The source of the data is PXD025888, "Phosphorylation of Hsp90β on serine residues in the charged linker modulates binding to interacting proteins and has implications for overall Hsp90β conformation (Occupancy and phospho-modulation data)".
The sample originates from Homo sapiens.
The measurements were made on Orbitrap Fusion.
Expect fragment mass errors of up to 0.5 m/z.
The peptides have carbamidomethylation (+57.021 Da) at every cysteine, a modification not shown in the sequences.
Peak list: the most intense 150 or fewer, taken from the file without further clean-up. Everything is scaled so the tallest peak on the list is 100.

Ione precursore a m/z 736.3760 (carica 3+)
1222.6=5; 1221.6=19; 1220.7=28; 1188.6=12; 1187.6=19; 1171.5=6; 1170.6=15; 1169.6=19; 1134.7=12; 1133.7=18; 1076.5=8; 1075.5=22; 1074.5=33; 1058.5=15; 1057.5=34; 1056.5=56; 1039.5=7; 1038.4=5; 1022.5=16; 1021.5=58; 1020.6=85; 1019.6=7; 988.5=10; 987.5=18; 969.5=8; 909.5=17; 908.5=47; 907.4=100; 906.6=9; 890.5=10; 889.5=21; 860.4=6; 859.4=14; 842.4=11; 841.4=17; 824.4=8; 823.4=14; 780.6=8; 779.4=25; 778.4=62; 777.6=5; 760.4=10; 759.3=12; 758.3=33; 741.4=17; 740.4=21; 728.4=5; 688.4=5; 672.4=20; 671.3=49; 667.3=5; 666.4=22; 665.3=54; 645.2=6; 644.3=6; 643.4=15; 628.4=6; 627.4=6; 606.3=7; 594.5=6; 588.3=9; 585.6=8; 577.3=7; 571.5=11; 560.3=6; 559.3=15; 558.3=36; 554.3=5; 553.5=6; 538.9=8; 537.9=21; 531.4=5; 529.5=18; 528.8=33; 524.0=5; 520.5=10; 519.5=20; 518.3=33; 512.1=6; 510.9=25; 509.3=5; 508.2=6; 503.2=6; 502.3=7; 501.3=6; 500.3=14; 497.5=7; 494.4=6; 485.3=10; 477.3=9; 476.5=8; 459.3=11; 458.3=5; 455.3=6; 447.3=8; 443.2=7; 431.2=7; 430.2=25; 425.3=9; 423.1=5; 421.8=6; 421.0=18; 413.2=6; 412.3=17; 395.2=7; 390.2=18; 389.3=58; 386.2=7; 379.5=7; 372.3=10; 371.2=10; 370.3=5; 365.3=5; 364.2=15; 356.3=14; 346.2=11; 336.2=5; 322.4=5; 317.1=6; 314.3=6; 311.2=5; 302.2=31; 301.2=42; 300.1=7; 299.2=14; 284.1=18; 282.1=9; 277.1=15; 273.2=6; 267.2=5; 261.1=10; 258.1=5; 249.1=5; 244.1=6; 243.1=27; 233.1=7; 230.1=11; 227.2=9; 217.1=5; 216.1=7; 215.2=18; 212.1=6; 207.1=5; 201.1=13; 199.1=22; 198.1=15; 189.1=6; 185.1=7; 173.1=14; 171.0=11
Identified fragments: 273.2 a2, 301.2 b2, 302.2 y2, 371.2 y3-18, 389.3 y3, 390.2 y3+i, 430.2 b3, 431.2 b3+i, 500.3 y4-18, 510.9 y8(2+), 518.3 y4, 528.8 b9-18(2+), 537.9 b9(2+), 558.3 b4, 559.3 b4+i, 643.4 a5, 665.3 y5, 666.4 y5+i, 671.3 b5, 672.4 b5+i, 740.4 b6-18, 758.3 b6, 759.3 b6+i, 778.4 y6, 779.4 y6+i, 841.4 b7-18, 859.4 b7, 860.4 b7+i, 889.5 y15(2+) or y7-18, 907.4 y7, 908.5 y7+i, 987.5 b8, 988.5 b8+i, 1020.6 y8, 1021.5 y8+i, 1056.5 b9-18, 1057.5 b9-18+i, 1074.5 b9, 1075.5 b9+i, 1133.7 y9, 1134.7 y9+i, 1169.6 b10-18, 1170.6 b10-18+i, 1187.6 b10, 1188.6 b10+i, 1220.7 y10, 1221.6 y10+i
Assignment: YHEQLSTQSLIELFESFK[+8.0142] (0.99)
Modified residues: a heavy SILAC label on K18
Molecular formula: C95[13C]6H151N21[15N]2O32
Cleavages seen: 15 of 17
Species: Homo sapiens
Observed mass: 2206.106 Da
Residues whose order the peaks leave open: Y1-H2, F17-K18